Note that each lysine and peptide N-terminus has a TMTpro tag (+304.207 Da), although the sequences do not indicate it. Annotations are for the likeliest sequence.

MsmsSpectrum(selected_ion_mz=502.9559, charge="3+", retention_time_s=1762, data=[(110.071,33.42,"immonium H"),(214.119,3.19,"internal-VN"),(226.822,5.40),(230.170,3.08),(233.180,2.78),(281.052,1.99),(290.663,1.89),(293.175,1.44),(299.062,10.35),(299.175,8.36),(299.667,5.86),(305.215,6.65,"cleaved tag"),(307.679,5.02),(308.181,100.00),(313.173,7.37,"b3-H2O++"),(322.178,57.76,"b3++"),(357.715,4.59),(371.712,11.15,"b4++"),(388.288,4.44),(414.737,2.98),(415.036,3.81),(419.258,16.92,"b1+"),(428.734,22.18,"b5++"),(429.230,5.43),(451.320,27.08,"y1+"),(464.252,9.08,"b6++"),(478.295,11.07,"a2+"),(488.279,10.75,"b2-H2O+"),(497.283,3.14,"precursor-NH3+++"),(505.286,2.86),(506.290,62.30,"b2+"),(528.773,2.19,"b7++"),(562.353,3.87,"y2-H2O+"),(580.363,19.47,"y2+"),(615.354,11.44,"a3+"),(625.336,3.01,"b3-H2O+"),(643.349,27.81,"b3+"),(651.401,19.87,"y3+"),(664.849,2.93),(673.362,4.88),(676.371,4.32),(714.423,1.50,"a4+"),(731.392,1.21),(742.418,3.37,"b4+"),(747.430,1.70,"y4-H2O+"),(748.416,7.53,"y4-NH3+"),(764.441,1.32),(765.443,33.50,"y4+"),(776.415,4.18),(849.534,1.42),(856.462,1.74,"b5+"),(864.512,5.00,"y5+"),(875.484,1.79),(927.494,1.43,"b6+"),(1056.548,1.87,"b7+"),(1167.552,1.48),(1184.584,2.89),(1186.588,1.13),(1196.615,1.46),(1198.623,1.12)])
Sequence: NSHVNAEK - confident, 99%
Modified residues: only the fixed ones
Chemical formula: C52[13C]14H109N15[15N]4O20
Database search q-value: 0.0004
Protein match: Methyl-accepting chemotaxis protein (mcp, Q6MNZ1)
Protein positions: 33-40
Protein's organism: Bdellovibrio bacteriovorus

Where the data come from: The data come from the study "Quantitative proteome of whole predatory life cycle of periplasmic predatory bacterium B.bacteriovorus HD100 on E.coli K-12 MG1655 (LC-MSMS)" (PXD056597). Taxon: Bdellovibrio bacteriovorus HD100. The sample: strain: HD100 and K-12 MG1655; material: cell pellet; genotype: wild type; medium: Ca/HEPES buffer. Peptides were generated by digestion with trypsin. The instrument in this experiment was Orbitrap Fusion Lumos.